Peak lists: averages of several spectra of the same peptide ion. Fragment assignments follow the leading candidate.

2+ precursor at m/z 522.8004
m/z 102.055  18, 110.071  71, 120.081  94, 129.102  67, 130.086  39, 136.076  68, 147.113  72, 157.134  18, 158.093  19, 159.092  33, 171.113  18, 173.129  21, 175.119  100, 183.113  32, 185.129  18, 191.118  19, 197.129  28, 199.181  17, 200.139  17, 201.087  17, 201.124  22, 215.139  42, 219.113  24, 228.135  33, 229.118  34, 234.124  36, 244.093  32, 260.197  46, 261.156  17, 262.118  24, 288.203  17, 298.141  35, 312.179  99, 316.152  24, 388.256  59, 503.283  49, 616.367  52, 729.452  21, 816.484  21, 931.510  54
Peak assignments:
mz,ion
147.113,y1
260.197,y2
388.256,y4
503.283,y5
616.367,y6
729.452,y7
816.484,y8
931.510,y9
229.118,b2
316.152,b3
129.102,y1-H2O
130.086,y1-NH3
298.141,b3-H2O
201.124,a2
244.093,DGA internal
ID: LN[+0.9840]SLLDGALK (0.99)
Formula: C46H81N11O16
Matched intensity: 41%
Bond coverage: 8 of 9
Source protein: Uncharacterized protein YggE (yggE, P0ADS6)
Organism: Escherichia coli
Residues whose order the peaks leave open: G7-A8

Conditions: Species of origin: Escherichia coli. The spectra were recorded with HCD fragmentation.